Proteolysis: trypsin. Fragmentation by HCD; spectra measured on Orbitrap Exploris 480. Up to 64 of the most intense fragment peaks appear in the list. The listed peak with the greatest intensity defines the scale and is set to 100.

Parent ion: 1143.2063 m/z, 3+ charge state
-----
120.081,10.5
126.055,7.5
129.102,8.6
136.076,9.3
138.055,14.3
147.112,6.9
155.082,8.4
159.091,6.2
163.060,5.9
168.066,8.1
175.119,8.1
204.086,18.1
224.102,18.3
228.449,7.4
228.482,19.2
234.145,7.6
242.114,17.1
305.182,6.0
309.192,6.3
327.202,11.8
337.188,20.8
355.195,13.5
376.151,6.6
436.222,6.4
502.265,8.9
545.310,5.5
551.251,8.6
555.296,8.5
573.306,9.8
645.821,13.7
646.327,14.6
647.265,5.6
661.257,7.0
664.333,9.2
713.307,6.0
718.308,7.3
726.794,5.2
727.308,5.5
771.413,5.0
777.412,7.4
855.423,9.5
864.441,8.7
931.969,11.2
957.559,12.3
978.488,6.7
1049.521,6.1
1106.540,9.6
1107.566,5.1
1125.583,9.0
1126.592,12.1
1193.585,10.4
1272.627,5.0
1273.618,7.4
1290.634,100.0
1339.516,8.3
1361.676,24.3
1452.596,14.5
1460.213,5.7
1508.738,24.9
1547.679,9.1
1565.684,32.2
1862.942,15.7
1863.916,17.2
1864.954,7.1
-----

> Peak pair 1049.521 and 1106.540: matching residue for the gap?
The residue mass of glycine (G) is 57.021, which matches the gap of 57.019.

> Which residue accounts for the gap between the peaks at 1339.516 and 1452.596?
Difference 113.080, in line with leucine or isoleucine (L/I) (residue mass 113.084).

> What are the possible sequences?
MEEKEAGCSSETGLLPGSIFAPSGANSLLDMASK
Conf.: 99%
Other candidates: none

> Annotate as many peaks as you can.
[(120.081, "imm. F"), (129.102, "y1-H2O"), (147.112, "y1"), (155.082, "internal-PG"), (224.102, "internal-PGS-H2O"), (234.145, "y2"), (242.114, "internal-PGS"), (305.182, "y3"), (355.195, "internal-LPGS"), (436.222, "y4"), (502.265, "internal-PGSIF"), (551.251, "y5"), (573.306, "internal-PGSIFA"), (645.821, "y13^2+"), (646.327, "y6-H2O"), (647.265, "b5"), (661.257, "b13-H2O^2+"), (664.333, "y6"), (718.308, "b6"), (726.794, "b14^2+"), (777.412, "y7"), (864.441, "y8"), (931.969, "y19^2+"), (978.488, "y9"), (1049.521, "y10"), (1106.540, "y11"), (1193.585, "y12"), (1272.627, "y13-H2O"), (1273.618, "y13-NH3"), (1290.634, "y13"), (1339.516, "b13"), (1361.676, "y14"), (1452.596, "b14"), (1508.738, "y15"), (1547.679, "b15-H2O"), (1565.684, "b15"), (1862.942, "y19")]

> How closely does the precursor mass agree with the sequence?
Calculated m/z: 1143.2070; error: -0.7 ppm.

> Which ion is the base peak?
The peak at m/z 1290.634 comes from y13, that is, the last 13 residues (PSGANSLLDMASK), charge 1+.

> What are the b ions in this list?
b5, b6, b13, b14 and b15.

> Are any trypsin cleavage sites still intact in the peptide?
1 (after K4).